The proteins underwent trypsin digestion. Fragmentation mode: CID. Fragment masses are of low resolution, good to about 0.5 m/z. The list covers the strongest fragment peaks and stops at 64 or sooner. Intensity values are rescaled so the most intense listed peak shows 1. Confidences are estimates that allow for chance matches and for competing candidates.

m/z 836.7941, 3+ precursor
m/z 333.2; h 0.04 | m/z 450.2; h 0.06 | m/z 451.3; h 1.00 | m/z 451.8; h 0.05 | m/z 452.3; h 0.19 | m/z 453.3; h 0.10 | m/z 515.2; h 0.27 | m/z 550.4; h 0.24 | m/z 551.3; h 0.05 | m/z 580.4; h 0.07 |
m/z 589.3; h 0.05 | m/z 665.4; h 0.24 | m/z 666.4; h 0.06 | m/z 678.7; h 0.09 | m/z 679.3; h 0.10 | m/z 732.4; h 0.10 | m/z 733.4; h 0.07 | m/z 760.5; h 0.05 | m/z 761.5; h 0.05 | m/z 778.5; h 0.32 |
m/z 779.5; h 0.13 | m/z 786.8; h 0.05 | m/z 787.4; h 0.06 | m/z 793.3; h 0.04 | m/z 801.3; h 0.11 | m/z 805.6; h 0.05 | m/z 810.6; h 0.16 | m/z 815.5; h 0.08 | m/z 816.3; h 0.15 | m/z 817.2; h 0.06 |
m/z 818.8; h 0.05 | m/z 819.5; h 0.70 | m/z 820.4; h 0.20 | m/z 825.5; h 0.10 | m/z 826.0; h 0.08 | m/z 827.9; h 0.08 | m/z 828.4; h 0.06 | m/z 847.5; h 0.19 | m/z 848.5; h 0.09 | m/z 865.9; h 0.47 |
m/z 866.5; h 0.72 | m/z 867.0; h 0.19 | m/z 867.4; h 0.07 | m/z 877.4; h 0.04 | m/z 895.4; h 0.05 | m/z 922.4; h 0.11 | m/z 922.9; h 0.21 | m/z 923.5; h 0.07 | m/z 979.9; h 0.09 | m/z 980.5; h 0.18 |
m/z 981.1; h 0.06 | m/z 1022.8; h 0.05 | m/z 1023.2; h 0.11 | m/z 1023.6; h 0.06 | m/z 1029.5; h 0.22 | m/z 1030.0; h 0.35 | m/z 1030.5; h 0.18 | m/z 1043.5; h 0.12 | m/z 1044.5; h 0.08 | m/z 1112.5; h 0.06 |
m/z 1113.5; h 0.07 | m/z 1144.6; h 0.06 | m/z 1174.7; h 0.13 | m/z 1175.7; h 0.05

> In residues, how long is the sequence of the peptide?
Peptide length = 17 residues.

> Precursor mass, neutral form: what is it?
2507.360 Da, from (m/z − 1.00728) × 3.

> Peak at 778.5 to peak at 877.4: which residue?
The spacing comes out at 98.9. That corresponds to valine (V), residue mass 99.1.

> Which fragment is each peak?
ion	m/z
y1 +K(tmtpro)	451.3
y2 +V	550.4
y3 +D	665.4
y3^2	333.2
y4 +L	778.5
y5 +V	877.4
b4	732.4
b5 +D	847.5
b7 +PV	1043.5
b8 +T	1144.6
b12^2	816.3
b13^2 +V	865.9
b14^2 +L	922.9
b15^2 +D	980.5
b16^2 +V	1030.0
y4-H2O	760.5
a5	819.5
y2 M+1	551.3
y3 M+1	666.4
y4 M+1	779.5
b5 M+1	848.5
b7 M+1	1044.5

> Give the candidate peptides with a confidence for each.
(tmtpro)-NAELDPVTTEEQVLDVK(tmtpro)
Estimated confidence: 0.99
Competing matches: none